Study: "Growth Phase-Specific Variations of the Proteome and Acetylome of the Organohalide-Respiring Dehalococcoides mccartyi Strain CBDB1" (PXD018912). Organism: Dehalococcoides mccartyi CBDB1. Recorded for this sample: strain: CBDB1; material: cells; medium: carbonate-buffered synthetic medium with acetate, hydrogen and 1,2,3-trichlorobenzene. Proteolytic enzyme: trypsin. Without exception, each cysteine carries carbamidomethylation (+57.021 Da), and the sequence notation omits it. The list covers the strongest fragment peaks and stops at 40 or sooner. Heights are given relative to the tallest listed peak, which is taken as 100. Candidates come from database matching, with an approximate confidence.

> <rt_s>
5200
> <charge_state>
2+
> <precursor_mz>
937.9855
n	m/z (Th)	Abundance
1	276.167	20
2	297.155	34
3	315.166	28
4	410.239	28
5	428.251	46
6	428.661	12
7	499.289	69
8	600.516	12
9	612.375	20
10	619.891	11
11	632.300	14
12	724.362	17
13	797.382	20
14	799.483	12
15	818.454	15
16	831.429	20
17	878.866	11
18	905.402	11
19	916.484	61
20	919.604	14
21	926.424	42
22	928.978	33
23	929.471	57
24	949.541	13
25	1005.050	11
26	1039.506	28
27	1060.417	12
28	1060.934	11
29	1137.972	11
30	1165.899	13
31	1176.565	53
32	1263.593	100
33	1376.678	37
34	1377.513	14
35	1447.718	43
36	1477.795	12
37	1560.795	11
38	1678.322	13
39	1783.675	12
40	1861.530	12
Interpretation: [+43.0058]-GLTIAISHIEYQTETR, 90%
Modifications: carbamylation on the N-terminus | Formula: C81H131N23O28 | Monoisotopic mass: 1873.9534 Da | Mass error: +1.6 ppm | Matched intensity: 74% | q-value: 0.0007 | Protein match: Elongation factor Tu (tuf, Q3ZXX3) | Precursor neutral mass: 1873.956 Da | Order not fixed by the main ion series: G1-L2, Y11-E14, T15-R16
Fragment annotation:
- 276.167: y2
- 297.155: b3-H2O
- 315.166: b3
- 410.239: b4-H2O
- 428.251: b4
- 499.289: b5
- 612.375: b6
- 632.300: y10²⁺
- 724.362: y12²⁺
- 797.382: y6
- 818.454: b8-H2O
- 831.429: y14²⁺
- 926.424: y7
- 928.978: p-H2O²⁺
- 929.471: p-NH3²⁺
- 949.541: b9
- 1039.506: y8
- 1176.565: y9
- 1263.593: y10
- 1376.678: y11
- 1447.718: y12
- 1560.795: y13